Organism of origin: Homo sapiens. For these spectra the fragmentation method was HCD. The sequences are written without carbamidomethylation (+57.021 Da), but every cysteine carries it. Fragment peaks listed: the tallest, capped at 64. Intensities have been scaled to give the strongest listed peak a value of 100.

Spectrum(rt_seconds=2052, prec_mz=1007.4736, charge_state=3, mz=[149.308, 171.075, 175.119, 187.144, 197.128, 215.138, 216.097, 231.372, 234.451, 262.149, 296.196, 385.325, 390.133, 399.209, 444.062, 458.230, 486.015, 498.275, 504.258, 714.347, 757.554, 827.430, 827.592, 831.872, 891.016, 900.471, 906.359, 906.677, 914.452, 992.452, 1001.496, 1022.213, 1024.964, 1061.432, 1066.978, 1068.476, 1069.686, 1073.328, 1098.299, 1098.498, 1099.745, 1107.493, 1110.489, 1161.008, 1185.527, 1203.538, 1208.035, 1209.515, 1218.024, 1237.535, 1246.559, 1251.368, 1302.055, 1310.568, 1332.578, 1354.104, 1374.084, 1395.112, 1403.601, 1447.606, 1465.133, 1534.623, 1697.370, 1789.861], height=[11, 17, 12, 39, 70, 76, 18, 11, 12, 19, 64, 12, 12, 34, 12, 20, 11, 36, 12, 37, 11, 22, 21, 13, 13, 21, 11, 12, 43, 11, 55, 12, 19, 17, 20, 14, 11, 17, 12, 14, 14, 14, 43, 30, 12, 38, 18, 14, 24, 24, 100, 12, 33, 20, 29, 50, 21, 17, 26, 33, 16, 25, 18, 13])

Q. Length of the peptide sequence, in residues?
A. It contains 28 residues.

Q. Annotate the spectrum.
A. 187.144: a2 | 197.128: b2-H2O | 215.138: b2 | 216.097: internal-SQ | 262.149: y2 | 296.196: b3-H2O | 399.209: y3 | 498.275: y4 | 714.347: y6 | 827.430: y7 | 831.872: y15^2 | 914.452: y8 | 1001.496: y9 | 1066.978: y19^2 | 1098.498: y10-H2O | 1110.489: y20^2 | 1161.008: y21^2 | 1185.527: y11-H2O | 1203.538: y11 | 1209.515: y22-NH3^2 | 1218.024: y22^2 | 1237.535: y23-H2O^2 | 1246.559: y23^2 | 1302.055: y24-NH3^2 | 1310.568: y24^2 | 1332.578: y12 | 1354.104: y25^2 | 1395.112: y26-NH3^2 | 1403.601: y26^2 | 1447.606: y13 | 1534.623: y14

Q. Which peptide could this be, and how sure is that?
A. LTVSQGNTSVQQDKSDESDSSLSEVHRS
Reliability: 99%

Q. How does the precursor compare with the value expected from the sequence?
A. Theoretical m/z 1007.4728; mass error +0.8 ppm.

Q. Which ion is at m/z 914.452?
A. mz=914.452; ion=y8; description=the last 8 residues (SLSEVHRS), charge 1+

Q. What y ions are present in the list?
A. y2, y3, y4, y6, y7, y8, y9, y11, y12, y13, y14, y15, y19, y20, y21, y22, y23, y24, y25 and y26.